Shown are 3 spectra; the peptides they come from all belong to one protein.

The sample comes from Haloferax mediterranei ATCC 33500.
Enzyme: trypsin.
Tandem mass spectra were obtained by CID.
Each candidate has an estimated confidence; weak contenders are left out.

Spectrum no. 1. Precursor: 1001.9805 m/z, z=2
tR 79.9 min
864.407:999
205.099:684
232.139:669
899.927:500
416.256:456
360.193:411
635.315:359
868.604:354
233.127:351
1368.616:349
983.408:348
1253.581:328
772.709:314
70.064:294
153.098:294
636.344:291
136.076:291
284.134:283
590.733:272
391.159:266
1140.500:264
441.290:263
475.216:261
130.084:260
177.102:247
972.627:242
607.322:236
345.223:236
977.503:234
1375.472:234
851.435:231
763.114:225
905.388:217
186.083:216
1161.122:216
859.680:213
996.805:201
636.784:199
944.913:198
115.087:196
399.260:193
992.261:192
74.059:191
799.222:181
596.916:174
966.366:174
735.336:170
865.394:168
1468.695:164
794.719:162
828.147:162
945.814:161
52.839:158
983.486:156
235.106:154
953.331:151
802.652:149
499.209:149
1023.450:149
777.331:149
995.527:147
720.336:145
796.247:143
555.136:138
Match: GFAPYVDLC(cam)ESQGYALGR
Reliability: 90%
Fragment ions: 70.064 -> immonium P, 136.076 -> immonium Y, 177.102 -> a2, 205.099 -> b2, 232.139 -> y2, 345.223 -> y3, 360.193 -> internal PYV, 416.256 -> y4, 475.216 -> internal PYVD, 607.322 -> a6, 635.315 -> b6, 636.344 -> y6, 851.435 -> y8, 864.407 -> y15++, 899.927 -> y16++, 1023.450 -> b9, 1140.500 -> y10, 1253.581 -> y11, 1368.616 -> y12

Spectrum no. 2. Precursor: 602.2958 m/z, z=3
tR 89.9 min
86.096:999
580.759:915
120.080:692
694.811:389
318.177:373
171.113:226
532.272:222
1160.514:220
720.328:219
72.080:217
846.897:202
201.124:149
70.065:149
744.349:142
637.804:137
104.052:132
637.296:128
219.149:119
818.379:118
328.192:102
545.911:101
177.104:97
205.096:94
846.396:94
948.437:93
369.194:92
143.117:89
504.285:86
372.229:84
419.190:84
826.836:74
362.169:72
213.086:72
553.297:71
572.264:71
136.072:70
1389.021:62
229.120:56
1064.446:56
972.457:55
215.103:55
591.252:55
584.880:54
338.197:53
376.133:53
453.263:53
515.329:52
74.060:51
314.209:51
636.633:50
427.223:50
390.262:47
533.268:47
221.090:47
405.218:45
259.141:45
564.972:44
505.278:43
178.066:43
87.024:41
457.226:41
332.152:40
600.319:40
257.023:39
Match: LGFVDLPDDLGMYGHR
Reliability: 99%
Fragment ions: 70.065 -> immonium P, 72.080 -> immonium V, 86.096 -> immonium L/I, 104.052 -> immonium M, 120.080 -> immonium F, 136.072 -> immonium Y, 143.117 -> a2, 171.113 -> b2, 205.096 -> internal GF, 213.086 -> internal PD, 215.103 -> internal VD, 221.090 -> internal YG, 318.177 -> b3, 332.152 -> y5++, 362.169 -> internal FVD, 369.194 -> y3, 419.190 -> internal GFVD, 532.272 -> b5, 580.759 -> y10++, 637.296 -> y11++, 637.804 -> y11++ M+1, 694.811 -> y12++, 720.328 -> y6, 744.349 -> y13++, 846.396 -> y15++, 948.437 -> y8, 972.457 -> b9, 1160.514 -> y10

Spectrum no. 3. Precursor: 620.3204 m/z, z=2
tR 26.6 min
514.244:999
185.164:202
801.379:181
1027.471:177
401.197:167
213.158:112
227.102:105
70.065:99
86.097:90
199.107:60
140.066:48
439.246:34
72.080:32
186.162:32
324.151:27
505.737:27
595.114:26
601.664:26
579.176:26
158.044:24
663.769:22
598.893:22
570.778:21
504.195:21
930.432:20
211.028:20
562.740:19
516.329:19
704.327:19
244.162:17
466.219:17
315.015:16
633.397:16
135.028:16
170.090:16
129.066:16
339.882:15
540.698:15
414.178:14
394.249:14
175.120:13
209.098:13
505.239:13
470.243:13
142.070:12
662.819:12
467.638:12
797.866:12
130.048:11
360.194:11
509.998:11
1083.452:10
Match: VIPEPTNEGQR
Reliability: 99%
Fragment ions: 70.065 -> immonium P, 72.080 -> immonium V, 86.097 -> immonium L/I, 175.120 -> y1, 185.164 -> a2, 199.107 -> internal PT, 213.158 -> b2, 227.102 -> internal PE, 324.151 -> internal PEP, 360.194 -> y3, 401.197 -> y7++, 439.246 -> b4, 505.239 -> y9-H2O++, 505.737 -> y9-NH3++, 514.244 -> y9++, 570.778 -> y10++, 704.327 -> y6, 801.379 -> y7, 930.432 -> y8, 1027.471 -> y9

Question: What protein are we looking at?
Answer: Ribonuclease J (rnj, I3R851).

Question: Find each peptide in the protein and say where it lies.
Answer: LGFVDLPDDLGMYGHR (286-301), VIPEPTNEGQR (358-368), GFAPYVDLCESQGYALGR (418-435).

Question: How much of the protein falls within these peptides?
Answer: 45 of 450 residues (10%).